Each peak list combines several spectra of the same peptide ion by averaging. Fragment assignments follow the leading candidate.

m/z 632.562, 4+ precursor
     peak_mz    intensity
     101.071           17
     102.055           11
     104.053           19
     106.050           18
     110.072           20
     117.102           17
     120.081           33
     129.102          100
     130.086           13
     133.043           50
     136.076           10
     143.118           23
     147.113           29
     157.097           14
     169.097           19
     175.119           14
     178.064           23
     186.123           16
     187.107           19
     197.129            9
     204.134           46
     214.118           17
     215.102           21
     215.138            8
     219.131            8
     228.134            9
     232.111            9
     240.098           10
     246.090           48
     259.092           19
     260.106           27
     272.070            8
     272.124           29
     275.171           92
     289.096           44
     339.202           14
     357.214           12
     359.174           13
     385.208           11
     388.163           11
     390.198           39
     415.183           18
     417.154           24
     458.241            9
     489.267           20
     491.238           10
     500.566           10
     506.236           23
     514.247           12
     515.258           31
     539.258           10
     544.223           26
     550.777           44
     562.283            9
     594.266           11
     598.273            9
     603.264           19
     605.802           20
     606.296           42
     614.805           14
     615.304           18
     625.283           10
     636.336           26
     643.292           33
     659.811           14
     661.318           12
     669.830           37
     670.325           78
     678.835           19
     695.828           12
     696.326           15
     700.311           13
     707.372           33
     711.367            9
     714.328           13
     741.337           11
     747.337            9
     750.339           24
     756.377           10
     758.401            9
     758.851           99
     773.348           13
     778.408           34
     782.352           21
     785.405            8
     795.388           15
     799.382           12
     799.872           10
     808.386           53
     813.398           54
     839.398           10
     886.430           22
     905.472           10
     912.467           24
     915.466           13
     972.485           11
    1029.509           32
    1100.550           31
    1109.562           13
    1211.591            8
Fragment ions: {"y1+ +K": 147.113, "y2+ +G": 204.134, "y3+ +A": 275.171, "y4+ +D": 390.198, "y5+ +V": 489.267, "y6+ +F": 636.336, "y7+ +A": 707.372, "y8+ +A": 778.408, "y9+ +H": 915.466, "y9++": 458.241, "y10+ +G": 972.485, "y11+ +G": 1029.509, "y11++": 515.258, "y12+ +A": 1100.550, "y12++": 550.777, "y13++ +Q": 614.805, "y14++ +Q": 678.835, "y15++ +C(cam)": 758.851, "y15+++": 506.236, "y16++ +V": 808.386, "y16+++": 539.258, "y18++ +GV": 886.430, "b2+ +VD": 215.102, "b3+ +G": 272.124, "b4+ +L": 385.208, "b5+ +E": 514.247, "b6+ +E": 643.292, "b7+ +I": 756.377, "b8+ +G": 813.398, "b9+ +V": 912.467, "y1-H2O+": 129.102, "y1-NH3+": 130.086, "y2-H2O+": 186.123, "y13-H2O++": 605.802, "y13-NH3++": 606.296, "y14-H2O++": 669.830, "y14-NH3++": 670.325, "y15-NH3++": 750.339, "y16-H2O++": 799.382, "y16-NH3++": 799.872, "b6-H2O+": 625.283, "b8-H2O+": 795.388, "a2+": 187.107, "a4+": 357.214, "a6+": 615.304, "a8+": 785.405, "int GV": 157.097, "int VC(cam)-CO": 232.111, "int EE": 259.092, "int VC(cam)": 260.106, "int C(cam)Q": 289.096, "int VVC(cam)": 359.174, "int VC(cam)Q": 388.163, "int DGLE": 415.183, "int C(cam)QQ": 417.154, "immonium Q": 101.071, "immonium E": 102.055, "immonium H": 110.072, "immonium F": 120.081, "immonium C(cam)": 133.043}
Peptide matches: {"VDGLEEIGVVC(cam)QQAGGHAAFVDAGK": "confident"}
PTMs: carbamidomethylation on C11
Formula: C108H171N31O37S
Calculated monoisotopic mass: 2526.2173 Da
Bonds covered: 23 of 24

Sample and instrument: Organism(s): Escherichia coli. Ion dissociation was performed by HCD.